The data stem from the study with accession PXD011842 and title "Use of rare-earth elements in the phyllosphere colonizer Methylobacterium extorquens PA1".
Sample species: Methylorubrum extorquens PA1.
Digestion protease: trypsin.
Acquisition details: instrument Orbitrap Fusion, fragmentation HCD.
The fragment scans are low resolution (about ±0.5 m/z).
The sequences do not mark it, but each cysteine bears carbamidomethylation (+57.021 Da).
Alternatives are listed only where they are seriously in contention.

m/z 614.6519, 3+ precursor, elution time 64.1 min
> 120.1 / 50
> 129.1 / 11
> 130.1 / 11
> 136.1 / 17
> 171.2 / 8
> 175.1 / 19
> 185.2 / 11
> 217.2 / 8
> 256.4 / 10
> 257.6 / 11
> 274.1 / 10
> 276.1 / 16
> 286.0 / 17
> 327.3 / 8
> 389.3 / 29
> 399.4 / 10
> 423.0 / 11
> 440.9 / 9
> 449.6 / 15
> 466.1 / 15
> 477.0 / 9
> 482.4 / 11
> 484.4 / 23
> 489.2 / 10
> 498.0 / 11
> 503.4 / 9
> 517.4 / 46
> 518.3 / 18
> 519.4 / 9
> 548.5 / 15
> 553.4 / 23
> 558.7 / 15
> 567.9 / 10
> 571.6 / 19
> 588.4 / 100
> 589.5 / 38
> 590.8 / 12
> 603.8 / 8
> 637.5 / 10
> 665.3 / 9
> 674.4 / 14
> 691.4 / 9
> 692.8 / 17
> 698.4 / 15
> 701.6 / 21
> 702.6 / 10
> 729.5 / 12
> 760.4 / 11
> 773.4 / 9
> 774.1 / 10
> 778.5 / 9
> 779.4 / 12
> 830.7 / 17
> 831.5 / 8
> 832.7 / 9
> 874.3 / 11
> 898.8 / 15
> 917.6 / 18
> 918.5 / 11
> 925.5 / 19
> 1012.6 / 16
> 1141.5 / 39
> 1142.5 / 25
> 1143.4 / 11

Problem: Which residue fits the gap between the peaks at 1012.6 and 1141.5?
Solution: For a gap of 128.9, the match is glutamate (E), with residue mass 129.0.

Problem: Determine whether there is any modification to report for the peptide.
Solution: None.

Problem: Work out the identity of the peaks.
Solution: immonium F (120.1) | immonium Y (136.1) | y1 (175.1) | y2 (276.1) | y3 (389.3) | b3 (399.4) | b8-18^2 (498.0) | y4 (517.4) | y4 13C (518.3) | b9^2 (571.6) | y5 (588.4) | y5 13C (589.5) | b5-17 (674.4) | b5 (691.4) | y6 (701.6) | y6 13C (702.6) | b6-18 (760.4) | b6 (778.5) | y7 (830.7) | y7 13C (831.5) | y8 (917.6) | y8 13C (918.5) | b7 (925.5) | b8 (1012.6) | b9 (1141.5) | b9 13C (1142.5)

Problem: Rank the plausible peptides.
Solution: IEREYSFSEIAQLTR
Chance of being right: 99%

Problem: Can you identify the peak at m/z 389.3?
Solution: Ion y3 is the peak at m/z 389.3: the last 3 residues (LTR), charge 1+.

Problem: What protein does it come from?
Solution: Formylmethanofuran dehydrogenase subunit A (Mext_1826, A0ABF7PFH0), residues 420 to 434.